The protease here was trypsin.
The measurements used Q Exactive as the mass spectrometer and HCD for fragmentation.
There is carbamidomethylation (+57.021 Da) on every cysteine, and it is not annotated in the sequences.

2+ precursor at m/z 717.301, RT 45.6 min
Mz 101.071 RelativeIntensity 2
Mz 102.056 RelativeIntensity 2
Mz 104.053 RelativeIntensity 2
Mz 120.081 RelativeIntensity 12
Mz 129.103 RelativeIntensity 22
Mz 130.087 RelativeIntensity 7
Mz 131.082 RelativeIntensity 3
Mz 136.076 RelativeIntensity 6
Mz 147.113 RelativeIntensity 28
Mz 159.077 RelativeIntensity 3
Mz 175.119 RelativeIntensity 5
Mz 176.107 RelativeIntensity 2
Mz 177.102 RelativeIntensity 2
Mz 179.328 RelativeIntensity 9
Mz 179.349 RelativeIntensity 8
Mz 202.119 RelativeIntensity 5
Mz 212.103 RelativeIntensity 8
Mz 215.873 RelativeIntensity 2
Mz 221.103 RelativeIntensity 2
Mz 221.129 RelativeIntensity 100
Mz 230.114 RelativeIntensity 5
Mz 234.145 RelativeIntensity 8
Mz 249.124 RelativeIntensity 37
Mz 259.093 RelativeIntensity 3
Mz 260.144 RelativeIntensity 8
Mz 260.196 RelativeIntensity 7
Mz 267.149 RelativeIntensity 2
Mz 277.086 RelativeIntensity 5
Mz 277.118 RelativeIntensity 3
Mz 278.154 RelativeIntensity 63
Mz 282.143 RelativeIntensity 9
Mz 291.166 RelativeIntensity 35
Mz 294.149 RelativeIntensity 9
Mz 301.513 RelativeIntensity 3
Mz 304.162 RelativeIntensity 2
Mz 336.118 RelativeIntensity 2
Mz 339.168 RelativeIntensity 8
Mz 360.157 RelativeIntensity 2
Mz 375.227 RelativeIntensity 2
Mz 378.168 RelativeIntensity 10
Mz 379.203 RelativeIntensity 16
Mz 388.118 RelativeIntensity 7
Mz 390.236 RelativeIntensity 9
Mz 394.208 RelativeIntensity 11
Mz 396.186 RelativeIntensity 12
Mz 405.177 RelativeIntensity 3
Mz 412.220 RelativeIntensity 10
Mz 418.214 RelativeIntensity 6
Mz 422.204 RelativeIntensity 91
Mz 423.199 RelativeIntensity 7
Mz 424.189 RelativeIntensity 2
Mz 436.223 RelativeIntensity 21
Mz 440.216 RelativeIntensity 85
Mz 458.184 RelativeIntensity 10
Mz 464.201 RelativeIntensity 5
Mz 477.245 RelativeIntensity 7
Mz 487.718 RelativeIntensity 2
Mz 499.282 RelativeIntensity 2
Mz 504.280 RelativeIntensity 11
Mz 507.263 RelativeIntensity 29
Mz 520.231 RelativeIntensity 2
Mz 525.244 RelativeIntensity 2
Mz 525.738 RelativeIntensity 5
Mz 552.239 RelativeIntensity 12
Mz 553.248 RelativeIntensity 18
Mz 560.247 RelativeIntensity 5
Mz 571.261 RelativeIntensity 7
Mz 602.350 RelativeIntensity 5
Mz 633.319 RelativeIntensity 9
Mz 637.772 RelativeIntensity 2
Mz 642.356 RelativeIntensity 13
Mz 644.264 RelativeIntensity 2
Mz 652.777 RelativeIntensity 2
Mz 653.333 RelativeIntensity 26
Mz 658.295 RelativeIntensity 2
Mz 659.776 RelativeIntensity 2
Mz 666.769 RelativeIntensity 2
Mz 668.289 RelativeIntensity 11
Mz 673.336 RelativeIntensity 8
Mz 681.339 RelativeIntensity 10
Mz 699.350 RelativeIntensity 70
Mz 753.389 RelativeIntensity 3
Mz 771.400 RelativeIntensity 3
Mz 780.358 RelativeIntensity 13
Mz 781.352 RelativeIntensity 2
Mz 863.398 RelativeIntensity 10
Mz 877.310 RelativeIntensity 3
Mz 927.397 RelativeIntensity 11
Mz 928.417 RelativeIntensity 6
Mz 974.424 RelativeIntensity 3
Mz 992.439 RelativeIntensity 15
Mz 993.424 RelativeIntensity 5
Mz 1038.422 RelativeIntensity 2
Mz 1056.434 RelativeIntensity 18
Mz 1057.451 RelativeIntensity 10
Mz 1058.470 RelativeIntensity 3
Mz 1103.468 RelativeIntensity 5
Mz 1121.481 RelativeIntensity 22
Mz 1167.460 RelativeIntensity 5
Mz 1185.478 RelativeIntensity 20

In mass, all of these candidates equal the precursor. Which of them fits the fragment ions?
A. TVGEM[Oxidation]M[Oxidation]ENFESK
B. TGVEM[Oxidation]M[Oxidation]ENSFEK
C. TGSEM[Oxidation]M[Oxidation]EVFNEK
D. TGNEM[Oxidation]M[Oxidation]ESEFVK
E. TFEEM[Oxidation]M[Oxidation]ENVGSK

E

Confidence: 99%
Fragment assignments: imm. E (102.056), imm. M (104.053), imm. F (120.081), y1-H2O (129.103), y1-NH3 (130.087), y1 (147.113), a2 (221.129), y2 (234.145), b2 (249.124), y3 (291.166), b3-H2O (360.157), b3 (378.168), y4 (390.236), y8²⁺ (464.201), y5 (504.280), y6 (633.319), y11²⁺ (666.769), y7 (780.358), y8-CH4SO (863.398), y8 (927.397), y9-CH4SO (992.439), y9-H2O (1038.422), y9 (1056.434), y10-CH4SO (1121.481), y10-H2O (1167.460), y10 (1185.478)